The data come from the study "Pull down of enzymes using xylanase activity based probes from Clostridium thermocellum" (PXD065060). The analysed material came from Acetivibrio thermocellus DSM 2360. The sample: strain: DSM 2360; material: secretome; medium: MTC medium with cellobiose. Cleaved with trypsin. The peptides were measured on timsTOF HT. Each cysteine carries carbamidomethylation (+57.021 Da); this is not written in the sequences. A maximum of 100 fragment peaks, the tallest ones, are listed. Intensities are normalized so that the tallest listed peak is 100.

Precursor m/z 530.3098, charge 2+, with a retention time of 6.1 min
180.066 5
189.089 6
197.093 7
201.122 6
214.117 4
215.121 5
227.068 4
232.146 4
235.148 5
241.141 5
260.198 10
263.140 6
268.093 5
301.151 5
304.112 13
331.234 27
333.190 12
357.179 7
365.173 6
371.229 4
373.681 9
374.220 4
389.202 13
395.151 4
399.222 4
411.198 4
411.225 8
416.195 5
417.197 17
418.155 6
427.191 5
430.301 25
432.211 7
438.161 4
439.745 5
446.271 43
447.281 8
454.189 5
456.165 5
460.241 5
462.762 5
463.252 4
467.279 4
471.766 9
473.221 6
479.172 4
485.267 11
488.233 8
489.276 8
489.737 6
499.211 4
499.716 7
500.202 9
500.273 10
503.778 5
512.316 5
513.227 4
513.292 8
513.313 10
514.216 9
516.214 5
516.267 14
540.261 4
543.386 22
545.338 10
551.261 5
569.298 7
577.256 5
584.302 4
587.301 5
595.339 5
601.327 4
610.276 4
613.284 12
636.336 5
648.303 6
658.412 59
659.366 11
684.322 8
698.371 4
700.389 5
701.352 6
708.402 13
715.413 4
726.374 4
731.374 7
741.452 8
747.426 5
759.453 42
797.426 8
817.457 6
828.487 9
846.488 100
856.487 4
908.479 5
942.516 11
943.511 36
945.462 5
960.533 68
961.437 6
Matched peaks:
| m/z | ion |
|---|---|
| 260.198 | y(2) +LK |
| 331.234 | y(3) +A |
| 430.301 | y(4) +V |
| 543.386 | y(5) +L |
| 658.412 | y(6) +D |
| 759.453 | y(7) +T |
| 846.488 | y(8) +S |
| 960.533 | y(9) +N |
| 214.117 | b(2) +VN |
| 301.151 | b(3) +S |
| 741.452 | y(7)-H2O |
| 371.229 | y(7)-H2O^2+ |
| 828.487 | y(8)-H2O |
| 942.516 | y(9)-H2O |
| 943.511 | y(9)-NH3 |
| 471.766 | y(9)-H2O^2+ |
| 197.093 | b(2)-NH3 |
| 499.211 | b(5)-H2O |
| 500.202 | b(5)-NH3 |
| 613.284 | b(6)-NH3 |
| 304.112 | STD internal |
| 399.222 | DLVA internal |
| 417.197 | STDL internal |
| 418.155 | NSTD internal |
Sequence: VNSTDLVALK, 0.95
Molecular formula: C46H82N12O16
Calculated mass: 1058.5972 Da
Precursor mass error: +7.4 ppm
Intensity explained: 50%
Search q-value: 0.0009
Taxon: Acetivibrio thermocellus
Observed mass: 1058.605 Da